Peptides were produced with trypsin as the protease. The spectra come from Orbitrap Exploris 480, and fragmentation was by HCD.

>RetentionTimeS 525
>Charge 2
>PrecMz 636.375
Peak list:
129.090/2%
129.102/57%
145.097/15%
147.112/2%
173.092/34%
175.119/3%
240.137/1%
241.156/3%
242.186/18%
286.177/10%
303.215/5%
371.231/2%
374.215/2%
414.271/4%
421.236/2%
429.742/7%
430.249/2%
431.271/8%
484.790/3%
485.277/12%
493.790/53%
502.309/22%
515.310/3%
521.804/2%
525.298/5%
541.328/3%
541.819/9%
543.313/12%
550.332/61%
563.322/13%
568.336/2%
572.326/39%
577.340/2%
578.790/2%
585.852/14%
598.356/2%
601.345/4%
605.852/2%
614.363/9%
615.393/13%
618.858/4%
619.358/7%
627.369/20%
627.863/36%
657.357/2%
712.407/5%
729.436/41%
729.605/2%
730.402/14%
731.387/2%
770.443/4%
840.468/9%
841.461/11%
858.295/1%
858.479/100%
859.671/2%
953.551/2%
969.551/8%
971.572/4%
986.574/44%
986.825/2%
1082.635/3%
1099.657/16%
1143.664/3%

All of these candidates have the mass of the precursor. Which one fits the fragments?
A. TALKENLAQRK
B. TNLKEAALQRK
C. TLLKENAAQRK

A = TALKENLAQRK. The matched b and y ions number 21 for A, 10 for B and 10 for C.

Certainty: 99%
What each peak is: 129.102 -> y1-H2O; 145.097 -> a2; 147.112 -> y1; 173.092 -> b2; 242.186 -> internal LK; 286.177 -> b3; 303.215 -> y2; 371.231 -> internal LKE; 414.271 -> b4; 429.742 -> y7(2+); 431.271 -> y3; 484.790 -> y8-H2O(2+); 485.277 -> b9(2+); 493.790 -> y8(2+); 502.309 -> y4; 525.298 -> b5-H2O; 541.328 -> y9-H2O(2+); 541.819 -> y9-NH3(2+); 543.313 -> b5; 550.332 -> y9(2+); 563.322 -> b10(2+); 577.340 -> y10-NH3(2+); 585.852 -> y10(2+); 615.393 -> y5; 627.369 -> precursor-H2O(2+); 627.863 -> precursor-NH3(2+); 657.357 -> b6; 712.407 -> y6-NH3; 729.436 -> y6; 770.443 -> b7; 840.468 -> y7-H2O; 858.479 -> y7; 986.574 -> y8; 1082.635 -> y9-NH3; 1099.657 -> y9